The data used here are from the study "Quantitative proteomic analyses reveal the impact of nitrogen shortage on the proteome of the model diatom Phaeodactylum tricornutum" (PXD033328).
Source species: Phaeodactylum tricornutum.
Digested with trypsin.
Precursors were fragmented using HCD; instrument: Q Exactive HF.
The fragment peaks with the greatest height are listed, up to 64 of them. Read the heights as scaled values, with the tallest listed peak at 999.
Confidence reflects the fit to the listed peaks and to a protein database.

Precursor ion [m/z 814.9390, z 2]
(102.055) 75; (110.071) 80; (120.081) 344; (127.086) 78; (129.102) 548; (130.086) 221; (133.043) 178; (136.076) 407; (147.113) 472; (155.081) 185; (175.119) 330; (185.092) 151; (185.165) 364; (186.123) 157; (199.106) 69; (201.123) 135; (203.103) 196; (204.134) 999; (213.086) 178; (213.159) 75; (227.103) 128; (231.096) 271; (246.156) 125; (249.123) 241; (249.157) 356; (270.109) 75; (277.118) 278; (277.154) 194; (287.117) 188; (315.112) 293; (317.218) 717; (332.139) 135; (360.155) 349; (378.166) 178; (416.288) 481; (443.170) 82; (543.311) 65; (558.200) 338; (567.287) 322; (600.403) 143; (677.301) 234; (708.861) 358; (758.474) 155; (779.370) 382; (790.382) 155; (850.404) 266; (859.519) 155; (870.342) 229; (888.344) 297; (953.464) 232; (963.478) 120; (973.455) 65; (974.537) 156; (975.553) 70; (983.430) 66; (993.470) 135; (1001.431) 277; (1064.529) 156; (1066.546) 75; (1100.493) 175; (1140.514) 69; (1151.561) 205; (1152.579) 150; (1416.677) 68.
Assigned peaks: y1 +K (147.11), y2 +G (204.13), y3 +L (317.22), y4 +V (416.29), y6 +AI (600.40), y8 +GT (758.47), y9 +T (859.52), y10 +D (974.54), y14++ (708.86), b2 +VL (213.16), b11 (1100.49), y1-H2O (129.10), y1-NH3 (130.09), y2-H2O (186.12), a2 (185.17), internal-PGC(cam) (315.11), internal-PGC(cam)Q (443.17), internal-PGC(cam)QD (558.20), immonium C(cam) (133.04)
Best hit: VLPGC(cam)QDTGTAIVLGK
Certainty: 0.99
Also possible: none
Monoisotopic mass: 1627.8603 Da
Share of listed intensity explained: 42%
From protein: Fumarate hydratase (PTTT1_LOCUS54526, A0A8J9SH13)
Taxon: Phaeodactylum tricornutum
Neutral mass: 1627.863 Da